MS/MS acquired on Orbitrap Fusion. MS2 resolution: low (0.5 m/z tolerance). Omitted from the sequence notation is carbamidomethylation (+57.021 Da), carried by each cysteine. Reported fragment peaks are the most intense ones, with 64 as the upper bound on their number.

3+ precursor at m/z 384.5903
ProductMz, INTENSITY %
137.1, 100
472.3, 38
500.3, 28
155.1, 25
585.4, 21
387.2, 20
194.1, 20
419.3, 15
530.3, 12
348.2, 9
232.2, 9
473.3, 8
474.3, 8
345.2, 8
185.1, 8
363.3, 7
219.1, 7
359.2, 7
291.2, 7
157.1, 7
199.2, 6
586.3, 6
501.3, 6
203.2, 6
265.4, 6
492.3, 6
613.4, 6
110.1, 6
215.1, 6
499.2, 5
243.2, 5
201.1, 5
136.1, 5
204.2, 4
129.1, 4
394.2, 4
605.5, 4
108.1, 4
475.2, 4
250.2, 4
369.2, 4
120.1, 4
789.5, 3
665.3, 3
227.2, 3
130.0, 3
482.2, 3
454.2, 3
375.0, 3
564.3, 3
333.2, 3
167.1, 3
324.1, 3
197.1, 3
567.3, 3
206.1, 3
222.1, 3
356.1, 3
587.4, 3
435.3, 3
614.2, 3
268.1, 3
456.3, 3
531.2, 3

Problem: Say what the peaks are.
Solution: {"155.1": "y1+", "291.2": "y2+", "348.2": "y3+", "419.3": "y4+", "789.5": "y7+", "250.2": "b2+", "363.3": "b3+", "492.3": "b4+", "605.5": "b5+", "137.1": "y1-H2O+", "530.3": "y5-NH3+", "232.2": "b2-H2O+", "345.2": "b3-H2O+", "531.2": "y5-NH3+ M+1"}

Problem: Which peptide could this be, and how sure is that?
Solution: K[+8.0142]LIELQAGK[+8.0142]K[+8.0142]
ID confidence: 99%

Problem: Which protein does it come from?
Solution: Glucosidase 2 subunit beta (PRKCSH, P14314), residues 158 to 167.

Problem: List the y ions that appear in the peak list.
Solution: y1, y2, y3, y4 and y7.

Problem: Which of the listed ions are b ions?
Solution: b2, b3, b4 and b5.